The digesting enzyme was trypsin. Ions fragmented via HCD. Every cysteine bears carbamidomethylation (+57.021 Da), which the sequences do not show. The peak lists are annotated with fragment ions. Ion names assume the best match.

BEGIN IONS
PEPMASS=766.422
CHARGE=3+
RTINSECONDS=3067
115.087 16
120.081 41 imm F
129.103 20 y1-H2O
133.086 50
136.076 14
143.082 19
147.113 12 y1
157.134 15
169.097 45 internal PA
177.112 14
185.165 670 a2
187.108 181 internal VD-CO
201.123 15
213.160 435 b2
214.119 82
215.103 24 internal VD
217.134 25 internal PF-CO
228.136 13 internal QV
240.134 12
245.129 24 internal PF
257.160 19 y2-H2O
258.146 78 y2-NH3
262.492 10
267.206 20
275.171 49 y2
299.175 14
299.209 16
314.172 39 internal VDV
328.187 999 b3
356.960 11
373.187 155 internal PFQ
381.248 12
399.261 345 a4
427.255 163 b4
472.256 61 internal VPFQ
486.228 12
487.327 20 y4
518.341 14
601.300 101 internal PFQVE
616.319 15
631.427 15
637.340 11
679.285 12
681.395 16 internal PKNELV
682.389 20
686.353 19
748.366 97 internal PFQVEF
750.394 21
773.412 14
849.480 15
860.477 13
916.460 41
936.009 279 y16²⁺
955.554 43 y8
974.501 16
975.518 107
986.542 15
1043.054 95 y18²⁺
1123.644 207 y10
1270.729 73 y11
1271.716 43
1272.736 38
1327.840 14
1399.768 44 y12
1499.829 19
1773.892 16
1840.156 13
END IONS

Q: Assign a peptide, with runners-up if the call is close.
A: LVDVPFQVEFPAPKNELVQK, probability 99%

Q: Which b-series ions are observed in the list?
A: b2, b3 and b4.

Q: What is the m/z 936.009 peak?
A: At m/z 936.009 the ion is y16²⁺, which denotes the last 16 residues (PFQVEFPAPKNELVQK), charge 2+.

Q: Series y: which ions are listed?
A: y1, y2, y4, y8, y10, y11, y12, y16 and y18.

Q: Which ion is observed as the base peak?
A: The annotation at m/z 328.187 is b3, which stands for the first 3 residues (LVD), charge 1+.